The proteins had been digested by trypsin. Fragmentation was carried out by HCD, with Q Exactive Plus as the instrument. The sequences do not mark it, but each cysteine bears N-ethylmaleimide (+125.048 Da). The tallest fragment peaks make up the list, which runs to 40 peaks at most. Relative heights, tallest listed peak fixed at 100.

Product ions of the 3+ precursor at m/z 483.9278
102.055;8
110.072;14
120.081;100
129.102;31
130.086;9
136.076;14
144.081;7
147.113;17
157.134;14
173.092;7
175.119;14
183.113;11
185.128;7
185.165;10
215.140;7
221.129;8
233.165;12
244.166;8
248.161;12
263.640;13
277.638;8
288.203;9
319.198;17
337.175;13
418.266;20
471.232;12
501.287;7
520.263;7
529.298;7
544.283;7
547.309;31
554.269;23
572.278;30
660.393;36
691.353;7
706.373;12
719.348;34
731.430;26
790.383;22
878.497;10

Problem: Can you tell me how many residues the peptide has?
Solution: The peptide has 13 residues.

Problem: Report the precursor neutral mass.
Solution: The neutral mass is 1448.762 Da, from (m/z − 1.00728) × 3.

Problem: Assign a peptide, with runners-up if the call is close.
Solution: REQGTFALEVATK
Reliability: almost certain

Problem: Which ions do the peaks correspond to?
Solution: imm. E at 102.055; imm. F at 120.081; y(1)-H2O at 129.102; y(1)-NH3 at 130.086; y(1) at 147.113; int(AL-CO) at 157.134; int(AT) at 173.092; int(AL) at 185.128; y(2) at 248.161; b(5)-H2O 2+ at 277.638; y(3) at 319.198; y(4) at 418.266; b(4) at 471.232; y(5)-H2O at 529.298; a(5) at 544.283; y(5) at 547.309; b(5)-H2O at 554.269; b(5) at 572.278; y(6) at 660.393; a(6) at 691.353; b(6) at 719.348; y(7) at 731.430; b(7) at 790.383; y(8) at 878.497

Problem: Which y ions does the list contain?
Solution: y1, y2, y3, y4, y5, y6, y7 and y8.

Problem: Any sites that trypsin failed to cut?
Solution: The peptide has 1, after R1.

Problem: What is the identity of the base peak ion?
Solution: The peak at m/z 120.081 is assigned to imm. F, which represents the immonium ion of phenylalanine.

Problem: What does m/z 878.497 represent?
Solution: m/z 878.497 corresponds to y(8), i.e. the last 8 residues (FALEVATK), charge 1+.